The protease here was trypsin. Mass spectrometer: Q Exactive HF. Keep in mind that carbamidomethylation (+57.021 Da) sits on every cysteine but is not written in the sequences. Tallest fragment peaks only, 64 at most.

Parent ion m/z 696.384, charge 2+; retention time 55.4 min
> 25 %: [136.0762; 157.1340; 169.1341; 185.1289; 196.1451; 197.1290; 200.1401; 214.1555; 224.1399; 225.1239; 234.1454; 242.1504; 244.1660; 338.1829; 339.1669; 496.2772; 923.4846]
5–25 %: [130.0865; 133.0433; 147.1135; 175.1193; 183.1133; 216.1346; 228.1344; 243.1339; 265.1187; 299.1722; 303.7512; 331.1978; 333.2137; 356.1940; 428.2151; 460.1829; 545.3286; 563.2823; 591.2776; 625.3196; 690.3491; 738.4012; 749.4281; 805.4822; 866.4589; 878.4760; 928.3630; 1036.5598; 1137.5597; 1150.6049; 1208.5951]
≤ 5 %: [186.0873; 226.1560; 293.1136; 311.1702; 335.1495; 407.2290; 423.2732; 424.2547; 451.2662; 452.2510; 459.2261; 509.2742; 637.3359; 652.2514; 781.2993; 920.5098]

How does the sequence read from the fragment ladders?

Since the precursor at m/z 696.384 has charge 2+, its neutral mass is 1390.753 Da.

In the y series, reading runs from the C-terminus and begins at water plus a proton (19.018):
y1 147.1135: +128.0957 = K
y2 234.1454: +87.0319 = S
y3 333.2137: +99.0683 = V
y4 496.2772: +163.0635 = Y
y5 625.3196: +129.0424 = E
y6 738.4012: +113.0816 = L/I
y? 866.4589: +128.0577 = a gap, perhaps Q, or A + G
y? 923.4846: +57.0257 = G
y? 1036.5598: +113.0752 = L/I
y? 1150.6049: +114.0451 = N
Last y ion to MH+: 241.16 = a gap, perhaps L/I + Q

Start at 1.007 (a proton) and follow the b series from the N-terminus:
b2 242.1504: +241.1431 = a gap, perhaps L/I + Q
b3 356.1940: +114.0436 = N

Result: {241.1431}NLG{128.0577}LEYVSK, incomplete where a mass is shown. L = Leu or Ile.

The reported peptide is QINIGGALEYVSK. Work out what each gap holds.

The gap of 241.1431 is QI, calculated 241.143.
The gap of 128.0577 is GA, calculated 128.059.
Whole peptide: calculated 1390.746 Da, measured 1390.753.

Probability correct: 99%
Fragment assignments:
214.16  a2
339.17  b3-NH3
157.13  int(AL-CO)
923.48  y9
234.15  y2
185.13  int(AL)
225.12  b2-NH3
338.18  b3-H2O
496.28  y4
136.08  imm. Y
242.15  b2
200.14  int(IN-CO)
224.14  b2-H2O
147.11  y1
356.19  b3
878.48  b9-H2O
228.13  int(IN)
333.21  y3
243.13  int(LE)
866.46  y8
625.32  y5
1150.60  y11
130.09  y1-NH3
216.13  y2-H2O
738.40  y6
749.43  b8-H2O
265.12  int(EY-CO)
1036.56  y10
299.17  int(IGGA)
637.34  b7-NH3
451.27  b4-H2O
293.11  int(EY)
186.09  int(GGA)
509.27  b5-NH3
452.25  b4-NH3